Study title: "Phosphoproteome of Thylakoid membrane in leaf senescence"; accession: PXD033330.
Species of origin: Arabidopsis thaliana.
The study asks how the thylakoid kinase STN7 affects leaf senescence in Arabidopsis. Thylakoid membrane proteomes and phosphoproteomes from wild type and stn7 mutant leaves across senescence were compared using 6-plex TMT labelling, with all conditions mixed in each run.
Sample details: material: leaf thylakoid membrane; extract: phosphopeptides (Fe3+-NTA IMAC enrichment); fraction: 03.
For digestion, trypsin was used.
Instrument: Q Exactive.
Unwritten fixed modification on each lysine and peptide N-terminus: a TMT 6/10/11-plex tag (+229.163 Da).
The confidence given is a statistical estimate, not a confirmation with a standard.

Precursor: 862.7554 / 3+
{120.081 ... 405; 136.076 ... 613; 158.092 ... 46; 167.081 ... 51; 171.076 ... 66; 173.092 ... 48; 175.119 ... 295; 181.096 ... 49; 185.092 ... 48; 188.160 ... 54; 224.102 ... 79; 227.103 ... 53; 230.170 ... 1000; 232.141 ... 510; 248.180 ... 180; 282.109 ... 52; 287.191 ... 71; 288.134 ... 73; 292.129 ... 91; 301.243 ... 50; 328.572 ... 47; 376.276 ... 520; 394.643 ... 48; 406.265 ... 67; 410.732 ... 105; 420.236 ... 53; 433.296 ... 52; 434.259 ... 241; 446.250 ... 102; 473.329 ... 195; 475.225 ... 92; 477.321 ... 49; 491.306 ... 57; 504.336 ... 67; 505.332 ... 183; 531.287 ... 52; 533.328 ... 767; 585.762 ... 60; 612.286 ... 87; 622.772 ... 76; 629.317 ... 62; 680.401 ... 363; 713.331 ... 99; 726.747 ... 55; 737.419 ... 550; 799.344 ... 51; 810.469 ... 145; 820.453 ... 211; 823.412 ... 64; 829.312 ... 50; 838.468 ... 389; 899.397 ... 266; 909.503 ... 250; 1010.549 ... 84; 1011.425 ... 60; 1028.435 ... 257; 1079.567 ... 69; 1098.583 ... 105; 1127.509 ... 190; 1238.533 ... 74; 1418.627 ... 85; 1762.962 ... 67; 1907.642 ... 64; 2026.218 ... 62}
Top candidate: GFVFGTATSAYQVEGETHQDGR, 99%
Modified residues: only the fixed ones | Molecular formula: C110[13C]4H169N30[15N]O38 | Matched intensity: 72% | Bond coverage: 17 of 21 | Measured neutral mass: 2585.244 Da
Annotation:
- 120.081: imm F
- 136.076: imm Y
- 158.092: y1-NH3
- 173.092: TA internal
- 175.119: y1
- 230.170: tag ion
- 232.141: y2
- 287.191: b1
- 292.129: YQ internal
- 406.265: a2
- 434.259: b2
- 475.225: y4
- 505.332: a3
- 533.328: b3
- 612.286: y5
- 680.401: b4
- 713.331: y6
- 737.419: b5
- 810.469: a6
- 820.453: b6-H2O
- 838.468: b6
- 899.397: y8
- 909.503: b7
- 1010.549: b8
- 1028.435: y9
- 1079.567: b9-H2O
- 1127.509: y10
- 1238.533: y11-NH3
- 1418.627: y12